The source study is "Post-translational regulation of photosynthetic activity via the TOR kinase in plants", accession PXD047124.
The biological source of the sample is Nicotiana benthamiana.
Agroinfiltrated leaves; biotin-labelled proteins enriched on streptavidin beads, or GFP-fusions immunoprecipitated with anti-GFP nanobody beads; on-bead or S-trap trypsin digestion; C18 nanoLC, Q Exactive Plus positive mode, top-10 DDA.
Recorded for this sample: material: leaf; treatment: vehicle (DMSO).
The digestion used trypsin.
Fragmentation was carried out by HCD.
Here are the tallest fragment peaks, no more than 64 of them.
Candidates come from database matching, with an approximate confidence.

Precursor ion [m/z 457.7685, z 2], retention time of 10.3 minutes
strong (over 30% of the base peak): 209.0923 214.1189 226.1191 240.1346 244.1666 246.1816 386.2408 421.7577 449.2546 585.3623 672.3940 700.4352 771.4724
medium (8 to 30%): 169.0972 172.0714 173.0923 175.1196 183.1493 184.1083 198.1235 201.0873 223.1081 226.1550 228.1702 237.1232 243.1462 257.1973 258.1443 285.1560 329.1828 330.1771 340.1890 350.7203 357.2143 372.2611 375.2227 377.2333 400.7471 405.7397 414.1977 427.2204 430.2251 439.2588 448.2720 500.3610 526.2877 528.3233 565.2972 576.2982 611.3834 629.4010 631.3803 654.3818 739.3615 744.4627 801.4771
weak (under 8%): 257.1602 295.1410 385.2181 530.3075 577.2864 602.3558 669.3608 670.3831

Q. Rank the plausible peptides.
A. NKSPIEVK
How sure: 99%

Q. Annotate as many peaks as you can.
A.
| m/z | ion |
|---|---|
| 214.1189 | b4++ |
| 226.1191 | b2-NH3+ |
| 228.1702 | y2-H2O+ |
| 243.1462 | b2+ |
| 246.1816 | y2+ |
| 330.1771 | b3+ |
| 340.1890 | internal PIE |
| 357.2143 | y3-H2O+ |
| 375.2227 | y3+ |
| 400.7471 | y7++ |
| 427.2204 | internal SPIE |
| 439.2588 | internal PIEV |
| 449.2546 | precursor-NH3++ |
| 585.3623 | y5+ |
| 654.3818 | y6-H2O+ |
| 669.3608 | b6+ |
| 672.3940 | y6+ |

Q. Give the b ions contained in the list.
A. b2, b3, b4 and b6.

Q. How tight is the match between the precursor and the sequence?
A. We calculate m/z 457.7689, so the error is -0.9 ppm.

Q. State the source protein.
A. Photosystem I reaction center subunit II, chloroplastic (psaD, P29302, Nicotiana sylvestris), residues 188 to 195; number of other genes with the same peptide: 3.

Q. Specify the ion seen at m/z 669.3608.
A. For m/z 669.3608, the assignment is b6+: the first 6 residues (NKSPIE), charge 1+.